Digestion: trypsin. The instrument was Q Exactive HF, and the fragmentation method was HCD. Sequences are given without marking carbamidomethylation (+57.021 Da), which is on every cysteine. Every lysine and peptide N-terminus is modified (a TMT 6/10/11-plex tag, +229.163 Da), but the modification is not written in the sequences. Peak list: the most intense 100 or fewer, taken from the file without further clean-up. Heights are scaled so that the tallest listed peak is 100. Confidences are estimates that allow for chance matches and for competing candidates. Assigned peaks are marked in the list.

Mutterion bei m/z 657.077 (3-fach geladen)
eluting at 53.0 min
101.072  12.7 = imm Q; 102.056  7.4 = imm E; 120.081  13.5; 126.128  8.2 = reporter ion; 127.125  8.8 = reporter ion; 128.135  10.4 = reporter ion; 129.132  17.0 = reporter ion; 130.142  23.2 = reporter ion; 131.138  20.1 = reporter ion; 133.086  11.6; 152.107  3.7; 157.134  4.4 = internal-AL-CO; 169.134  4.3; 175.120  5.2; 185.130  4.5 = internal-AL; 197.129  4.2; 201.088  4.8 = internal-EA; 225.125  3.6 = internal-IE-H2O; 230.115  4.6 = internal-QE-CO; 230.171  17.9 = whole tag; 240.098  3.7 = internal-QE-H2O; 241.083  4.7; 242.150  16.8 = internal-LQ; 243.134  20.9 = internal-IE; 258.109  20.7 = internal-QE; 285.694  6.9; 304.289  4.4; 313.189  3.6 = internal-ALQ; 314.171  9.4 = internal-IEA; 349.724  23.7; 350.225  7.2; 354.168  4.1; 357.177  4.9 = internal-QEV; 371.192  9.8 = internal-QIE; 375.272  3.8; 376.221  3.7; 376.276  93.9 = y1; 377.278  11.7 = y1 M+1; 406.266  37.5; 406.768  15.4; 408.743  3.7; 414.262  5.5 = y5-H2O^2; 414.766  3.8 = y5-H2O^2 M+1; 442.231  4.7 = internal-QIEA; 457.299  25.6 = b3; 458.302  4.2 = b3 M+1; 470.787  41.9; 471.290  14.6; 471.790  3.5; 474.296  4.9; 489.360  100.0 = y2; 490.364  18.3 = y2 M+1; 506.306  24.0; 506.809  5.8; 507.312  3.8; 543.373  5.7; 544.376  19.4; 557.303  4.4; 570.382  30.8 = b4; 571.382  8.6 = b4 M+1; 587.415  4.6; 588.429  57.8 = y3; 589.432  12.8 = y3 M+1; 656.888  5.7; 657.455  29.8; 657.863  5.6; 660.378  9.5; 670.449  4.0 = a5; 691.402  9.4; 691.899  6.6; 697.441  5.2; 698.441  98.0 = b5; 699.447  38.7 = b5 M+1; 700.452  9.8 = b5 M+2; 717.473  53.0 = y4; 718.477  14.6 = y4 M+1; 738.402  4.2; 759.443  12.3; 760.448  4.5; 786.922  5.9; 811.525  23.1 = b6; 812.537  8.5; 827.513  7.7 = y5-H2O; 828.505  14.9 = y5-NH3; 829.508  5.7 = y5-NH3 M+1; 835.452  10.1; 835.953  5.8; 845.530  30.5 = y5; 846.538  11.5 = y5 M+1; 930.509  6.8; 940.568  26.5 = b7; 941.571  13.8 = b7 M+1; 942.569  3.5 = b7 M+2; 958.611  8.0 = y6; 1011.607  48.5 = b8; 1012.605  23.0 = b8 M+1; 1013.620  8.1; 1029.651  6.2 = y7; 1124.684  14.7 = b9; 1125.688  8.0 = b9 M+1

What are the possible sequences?
GAVLQIEALQEVLK (very high)